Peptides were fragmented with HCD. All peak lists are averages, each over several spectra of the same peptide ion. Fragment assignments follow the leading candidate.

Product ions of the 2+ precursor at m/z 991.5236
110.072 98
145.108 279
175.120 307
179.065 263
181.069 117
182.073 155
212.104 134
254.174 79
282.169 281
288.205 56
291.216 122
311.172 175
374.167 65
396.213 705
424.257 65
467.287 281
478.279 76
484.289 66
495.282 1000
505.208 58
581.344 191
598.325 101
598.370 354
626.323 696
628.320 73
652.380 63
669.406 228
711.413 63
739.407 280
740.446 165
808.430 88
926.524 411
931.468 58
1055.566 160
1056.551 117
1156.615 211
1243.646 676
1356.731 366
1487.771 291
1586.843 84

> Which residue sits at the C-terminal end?
R (arginine).

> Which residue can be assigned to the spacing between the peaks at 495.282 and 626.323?
They sit 131.041 apart, and that matches methionine (M) (residue mass 131.040).

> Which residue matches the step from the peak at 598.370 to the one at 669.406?
The residue mass of alanine (A) is 71.037, which matches the gap of 71.036.

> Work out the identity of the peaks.
  175.120 y1 +R
  288.205 y2 +L
  598.370 y5 +PNV
  669.406 y6 +A
  740.446 y7 +A
  926.524 y8 +W
  1055.566 y9 +E
  1156.615 y10 +T
  1243.646 y11 +S
  1356.731 y12 +I
  1487.771 y13 +M
  1586.843 y14 +V
  282.169 b1 +[iTRAQ4plex]-H
  396.213 b2 +N
  495.282 b3 +V
  626.323 b4 +M
  739.407 b5 +I
  484.289 y4-NH3
  581.344 y5-NH3
  652.380 y6-NH3
  808.430 b6-H2O
  254.174 a1
  467.287 a3
  598.325 a4
  711.413 a5
  212.104 internal-PN
  311.172 internal-PNV
  424.257 internal-PNVL
  110.072 immonium H
  145.108 intact tag

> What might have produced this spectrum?
1. [iTRAQ4plex]-HNVMISTEWAAPNVLR: 99%